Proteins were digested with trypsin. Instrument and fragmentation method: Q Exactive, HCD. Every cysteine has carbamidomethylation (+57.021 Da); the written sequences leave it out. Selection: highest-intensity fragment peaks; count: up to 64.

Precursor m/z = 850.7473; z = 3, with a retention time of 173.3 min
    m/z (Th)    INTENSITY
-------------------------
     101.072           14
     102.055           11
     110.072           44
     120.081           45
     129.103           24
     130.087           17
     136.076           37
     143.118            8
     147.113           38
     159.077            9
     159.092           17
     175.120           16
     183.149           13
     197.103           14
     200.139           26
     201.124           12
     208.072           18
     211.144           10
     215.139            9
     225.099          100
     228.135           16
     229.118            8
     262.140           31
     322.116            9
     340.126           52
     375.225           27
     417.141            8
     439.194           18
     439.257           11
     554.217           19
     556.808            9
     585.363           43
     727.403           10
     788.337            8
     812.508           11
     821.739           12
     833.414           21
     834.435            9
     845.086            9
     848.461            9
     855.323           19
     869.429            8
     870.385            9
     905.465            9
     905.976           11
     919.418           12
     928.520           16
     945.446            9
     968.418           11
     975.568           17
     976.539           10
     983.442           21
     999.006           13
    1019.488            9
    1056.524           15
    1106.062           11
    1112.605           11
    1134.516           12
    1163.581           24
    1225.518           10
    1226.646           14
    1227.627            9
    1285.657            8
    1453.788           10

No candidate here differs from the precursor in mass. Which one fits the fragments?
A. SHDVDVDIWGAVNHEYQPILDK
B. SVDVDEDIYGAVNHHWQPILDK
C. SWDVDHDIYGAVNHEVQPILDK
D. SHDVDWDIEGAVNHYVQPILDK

D, SHDVDWDIEGAVNHYVQPILDK.

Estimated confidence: high
Fragment assignments: 147.113 y1, 262.140 y2, 375.225 y3, 585.363 y5, 975.568 y8, 1112.605 y9, 556.808 y9^2+, 1226.646 y10, 1453.788 y13, 727.403 y13^2+, 848.461 y15^2+, 905.976 y16^2+, 999.006 y17^2+, 1056.524 y18^2+, 1106.062 y19^2+, 1163.581 y20^2+, 821.739 y21^3+, 225.099 b2, 340.126 b3, 439.194 b4, 554.217 b5, 855.323 b7, 968.418 b8, 1225.518 b11, 788.337 b14^2+, 919.418 b16^2+, 983.442 b17^2+, 129.103 y1-H2O, 130.087 y1-NH3, 322.116 b3-H2O, 197.103 a2, 845.086 parent-NH3^3+, 183.149 PI-CO internal, 200.139 VQ-CO internal, 201.124 DI-CO internal, 211.144 PI internal, 228.135 VQ internal, 229.118 DI internal, 417.141 DWD internal, 439.257 PILD internal, 101.072 imm Q, 102.055 imm E, 110.072 imm H, 136.076 imm Y, 159.092 imm W